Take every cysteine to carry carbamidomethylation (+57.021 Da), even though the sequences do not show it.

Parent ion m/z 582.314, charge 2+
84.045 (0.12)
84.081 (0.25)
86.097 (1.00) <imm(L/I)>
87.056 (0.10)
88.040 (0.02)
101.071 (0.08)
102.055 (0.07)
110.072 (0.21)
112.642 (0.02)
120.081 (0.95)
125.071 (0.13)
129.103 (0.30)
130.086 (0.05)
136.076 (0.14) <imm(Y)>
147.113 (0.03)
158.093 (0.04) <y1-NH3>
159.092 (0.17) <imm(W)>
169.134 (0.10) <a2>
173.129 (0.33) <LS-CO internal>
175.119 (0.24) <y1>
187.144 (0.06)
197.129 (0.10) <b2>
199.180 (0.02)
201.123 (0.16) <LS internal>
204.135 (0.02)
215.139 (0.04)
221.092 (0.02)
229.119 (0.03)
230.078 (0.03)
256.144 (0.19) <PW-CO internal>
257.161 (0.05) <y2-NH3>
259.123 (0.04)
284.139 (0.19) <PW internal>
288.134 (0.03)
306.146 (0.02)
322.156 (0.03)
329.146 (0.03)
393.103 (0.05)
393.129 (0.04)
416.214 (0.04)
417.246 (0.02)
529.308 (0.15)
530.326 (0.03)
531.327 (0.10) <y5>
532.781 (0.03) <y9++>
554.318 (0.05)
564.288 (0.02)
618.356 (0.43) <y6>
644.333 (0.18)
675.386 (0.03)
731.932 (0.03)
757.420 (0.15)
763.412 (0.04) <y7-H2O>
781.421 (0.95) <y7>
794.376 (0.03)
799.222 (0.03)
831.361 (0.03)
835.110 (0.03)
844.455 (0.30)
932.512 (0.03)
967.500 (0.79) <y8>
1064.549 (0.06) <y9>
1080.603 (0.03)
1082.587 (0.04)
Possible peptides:
  VPWYSGLSVR, 99%
Chemical formula: C55H82N14O14; Calculated mass: 1162.6135 Da; Matched intensity: 56%; Bonds covered: 6 of 9; Observed mass: 1162.613 Da
Looks chimeric with: DGFSLDSGPLR, charge 2, m/z 582.29; its peaks: y5 = 529.31, y6 = 644.33, y7 = 757.42, y8 = 844.46

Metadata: Sample species: Schistosoma mansoni. Recorded for this sample: material: esophageal fragment; time: adult, 45 days after mouse infection. Peptides were generated by digestion with trypsin.